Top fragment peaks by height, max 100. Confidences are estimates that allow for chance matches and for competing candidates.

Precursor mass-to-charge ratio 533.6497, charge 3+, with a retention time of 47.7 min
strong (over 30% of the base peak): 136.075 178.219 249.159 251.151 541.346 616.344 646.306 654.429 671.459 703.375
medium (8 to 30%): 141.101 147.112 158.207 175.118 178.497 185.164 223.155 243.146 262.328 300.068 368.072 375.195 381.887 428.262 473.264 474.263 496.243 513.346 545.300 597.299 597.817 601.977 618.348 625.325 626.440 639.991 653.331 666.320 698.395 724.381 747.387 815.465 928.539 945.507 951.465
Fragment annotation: {"y1": 175.12, "y3": 375.20, "y4": 474.26, "y5": 545.30, "y6": 616.34, "y7": 703.38, "y8": 945.51, "y8++": 473.26, "b4": 428.26, "b5": 541.35, "b6": 654.43}
Peptide call: RTVALIK[GG]SAAVAER 0.99
Modifications: a diglycine remnant of ubiquitin on K7
Mass error: +0.6 ppm
Cleavages seen: 9 of 13
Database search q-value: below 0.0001
Neutral mass: 1597.927 Da
Order taken from the database: R1-A4, A12-E13

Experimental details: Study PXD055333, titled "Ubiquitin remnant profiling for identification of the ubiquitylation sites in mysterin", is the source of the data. The material is from Homo sapiens. Recorded for this sample: strain: HEK293T; material: cells; genotype: mysterin RZ finger mutant (H4509A) overexpression; extract: K-ε-GG ubiquitin remnant peptide enrichment. Proteins were subjected to digestion with trypsin. Which instrument and fragmentation? Orbitrap Fusion Lumos and HCD.